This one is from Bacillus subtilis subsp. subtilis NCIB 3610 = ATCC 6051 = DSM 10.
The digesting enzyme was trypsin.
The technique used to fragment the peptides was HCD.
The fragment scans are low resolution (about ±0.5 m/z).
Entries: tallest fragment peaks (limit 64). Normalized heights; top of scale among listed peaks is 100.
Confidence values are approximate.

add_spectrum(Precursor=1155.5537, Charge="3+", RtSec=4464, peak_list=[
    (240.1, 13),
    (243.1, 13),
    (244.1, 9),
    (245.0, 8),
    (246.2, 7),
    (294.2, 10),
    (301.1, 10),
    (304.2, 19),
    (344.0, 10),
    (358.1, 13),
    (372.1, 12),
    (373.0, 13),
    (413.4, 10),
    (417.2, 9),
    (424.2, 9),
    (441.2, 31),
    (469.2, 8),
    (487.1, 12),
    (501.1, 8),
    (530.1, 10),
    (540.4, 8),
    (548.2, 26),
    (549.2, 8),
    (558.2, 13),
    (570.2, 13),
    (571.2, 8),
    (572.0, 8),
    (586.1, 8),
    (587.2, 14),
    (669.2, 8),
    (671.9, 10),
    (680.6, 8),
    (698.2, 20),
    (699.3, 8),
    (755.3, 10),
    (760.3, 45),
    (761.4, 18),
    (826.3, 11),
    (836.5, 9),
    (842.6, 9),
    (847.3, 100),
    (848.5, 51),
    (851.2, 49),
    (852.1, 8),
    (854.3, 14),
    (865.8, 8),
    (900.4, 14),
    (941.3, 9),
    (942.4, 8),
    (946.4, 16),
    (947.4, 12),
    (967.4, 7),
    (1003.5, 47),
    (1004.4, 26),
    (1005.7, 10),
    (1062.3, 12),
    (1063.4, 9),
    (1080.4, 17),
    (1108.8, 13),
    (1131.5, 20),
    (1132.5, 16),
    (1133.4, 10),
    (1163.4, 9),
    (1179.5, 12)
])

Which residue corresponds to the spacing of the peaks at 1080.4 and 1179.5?
Difference 99.1, in line with valine (V) (residue mass 99.1).

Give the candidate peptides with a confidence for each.
ASVNWMYDLVEDLEVPTLEEQGVSPDMIER
Reliability: secure

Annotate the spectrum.
304.2 = y2, 417.2 = y3, 548.2 = y4, 760.3 = y6, 847.3 = y7, 424.2 = y7^2, 946.4 = y8, 1003.5 = y9, 1131.5 = y10, 851.2 = y15^2, 900.4 = y16^2, 372.1 = b4, 558.2 = b5, 967.4 = b8, 1080.4 = b9, 1179.5 = b10, 240.1 = b3-H2O, 549.2 = y4 iso1, 761.4 = y6 iso1, 1004.4 = y9 iso1, 1132.5 = y10 iso1

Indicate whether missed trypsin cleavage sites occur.
Zero.

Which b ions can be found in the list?
b4, b5, b8, b9 and b10.

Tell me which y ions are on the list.
y2, y3, y4, y6, y7, y8, y9, y10, y15 and y16.